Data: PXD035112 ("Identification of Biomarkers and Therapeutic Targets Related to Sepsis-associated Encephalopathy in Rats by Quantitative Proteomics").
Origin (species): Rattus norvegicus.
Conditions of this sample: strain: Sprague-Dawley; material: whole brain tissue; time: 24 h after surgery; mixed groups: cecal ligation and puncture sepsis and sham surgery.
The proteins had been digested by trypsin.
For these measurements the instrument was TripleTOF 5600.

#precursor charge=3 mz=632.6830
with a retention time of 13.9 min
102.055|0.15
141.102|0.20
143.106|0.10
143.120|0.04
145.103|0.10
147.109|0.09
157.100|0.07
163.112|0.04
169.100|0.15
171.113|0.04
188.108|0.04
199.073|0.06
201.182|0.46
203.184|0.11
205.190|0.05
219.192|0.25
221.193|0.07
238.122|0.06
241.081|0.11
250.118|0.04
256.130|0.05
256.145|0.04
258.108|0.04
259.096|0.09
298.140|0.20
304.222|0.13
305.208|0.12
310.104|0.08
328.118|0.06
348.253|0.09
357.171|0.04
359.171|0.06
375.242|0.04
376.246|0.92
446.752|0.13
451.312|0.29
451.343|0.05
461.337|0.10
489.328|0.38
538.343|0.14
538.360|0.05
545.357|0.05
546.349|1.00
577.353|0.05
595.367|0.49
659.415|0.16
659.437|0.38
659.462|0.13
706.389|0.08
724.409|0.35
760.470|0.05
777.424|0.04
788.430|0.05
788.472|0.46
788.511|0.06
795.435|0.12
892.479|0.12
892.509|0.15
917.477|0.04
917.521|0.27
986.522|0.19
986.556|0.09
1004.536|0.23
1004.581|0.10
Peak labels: [(451.312, "y1 +K(+304.21)"), (538.343, "y2 +S"), (595.367, "y3 +G"), (724.409, "y4 +E"), (795.435, "y5 +A"), (892.509, "y6 +P"), (446.752, "y6^2"), (376.246, "b1 +(+304.21)-A"), (489.328, "b2 +L"), (546.349, "b3 +G"), (659.437, "b4 +L"), (788.472, "b5 +E"), (917.521, "b6 +E"), (1004.536, "b7 +S"), (577.353, "y3-18"), (706.389, "y4-18"), (777.424, "y5-18"), (986.556, "b7-18"), (348.253, "a1"), (461.337, "a2"), (171.113, "internal LG"), (258.108, "internal AEG"), (102.055, "imm(E)"), (305.208, "intact tag")]
Match: (+304.21)-ALGLEESPAEGSK(+304.21), probability 0.99
Modifications: an iTRAQ 8-plex tag on the N-terminus and an iTRAQ 8-plex tag on K13 | Calculated mass: 1895.0461 Da | Precursor error: -10.0 ppm | Explained intensity: 61% | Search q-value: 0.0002 | Observed mass: 1895.027 Da | Order taken from the database: none